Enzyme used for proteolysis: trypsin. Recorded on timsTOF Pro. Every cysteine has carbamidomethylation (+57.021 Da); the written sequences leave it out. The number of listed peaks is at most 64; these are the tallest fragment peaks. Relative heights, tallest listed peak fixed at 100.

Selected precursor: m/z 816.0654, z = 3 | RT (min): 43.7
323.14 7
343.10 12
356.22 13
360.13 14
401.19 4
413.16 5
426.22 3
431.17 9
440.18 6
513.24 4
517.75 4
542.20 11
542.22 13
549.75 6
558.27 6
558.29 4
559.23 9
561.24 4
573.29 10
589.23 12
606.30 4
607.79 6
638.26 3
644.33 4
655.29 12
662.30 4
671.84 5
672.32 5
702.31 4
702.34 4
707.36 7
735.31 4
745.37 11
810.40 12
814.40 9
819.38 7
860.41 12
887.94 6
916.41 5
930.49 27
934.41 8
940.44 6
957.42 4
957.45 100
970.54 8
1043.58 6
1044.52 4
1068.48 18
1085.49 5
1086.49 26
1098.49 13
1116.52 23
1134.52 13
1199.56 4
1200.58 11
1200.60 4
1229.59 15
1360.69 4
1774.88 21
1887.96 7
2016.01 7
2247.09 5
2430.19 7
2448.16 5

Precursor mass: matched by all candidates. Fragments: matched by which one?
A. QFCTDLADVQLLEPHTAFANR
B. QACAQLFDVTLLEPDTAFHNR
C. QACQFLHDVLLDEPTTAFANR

Option B, QACAQLFDVTLLEPDTAFHNR. Matched ions (b and y): 0 for A, 23 for B and 2 for C.

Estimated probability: 0.99
Matched peaks: 426.22 (y3), 573.29 (y4), 644.33 (y5), 745.37 (y6), 860.41 (y7), 957.45 (y8), 1086.49 (y9), 1199.56 (y10), 707.36 (y12 2+), 814.40 (y14 2+), 1774.88 (y15), 887.94 (y15 2+), 1887.96 (y16), 2016.01 (y17), 2247.09 (y19), 360.13 (b3), 431.17 (b4), 559.23 (b5), 672.32 (b6), 819.38 (b7), 934.41 (b8), 1134.52 (b10), 1360.69 (b12), 940.44 (y8-NH3), 1068.48 (y9-H2O), 343.10 (b3-NH3), 413.16 (b4-H2O), 542.20 (b5-NH3), 655.29 (b6-NH3), 916.41 (b8-H2O), 1116.52 (b10-H2O), 1229.59 (b11-H2O), 810.40 (precursor-NH3 3+)
Probably mixed in: DMADGVIPPDFVIDK/2 at m/z 816.40, with 589.23 (b6), 702.31 (b7), 930.49 (y8), 1043.58 (y9)